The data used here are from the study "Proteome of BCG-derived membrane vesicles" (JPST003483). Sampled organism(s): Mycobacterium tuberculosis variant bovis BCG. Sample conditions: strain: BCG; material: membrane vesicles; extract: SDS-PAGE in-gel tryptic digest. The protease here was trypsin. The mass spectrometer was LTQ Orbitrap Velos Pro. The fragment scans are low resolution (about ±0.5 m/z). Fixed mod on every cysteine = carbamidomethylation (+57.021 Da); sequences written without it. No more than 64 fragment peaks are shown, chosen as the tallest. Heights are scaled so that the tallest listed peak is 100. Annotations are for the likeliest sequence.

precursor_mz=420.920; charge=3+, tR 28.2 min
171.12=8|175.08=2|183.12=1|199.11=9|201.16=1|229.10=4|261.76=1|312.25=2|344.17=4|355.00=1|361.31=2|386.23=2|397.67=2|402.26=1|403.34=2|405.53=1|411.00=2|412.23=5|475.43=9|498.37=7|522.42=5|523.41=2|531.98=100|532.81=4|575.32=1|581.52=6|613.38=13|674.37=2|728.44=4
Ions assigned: 531.98: y9++, 581.52: y10++ +V, 199.11: b2 +VV, 171.12: a2, 475.43: y8++ or b9++
Putative IDs:
- VVLLDAQPIHR (prob. 0.99)
Modified residues: none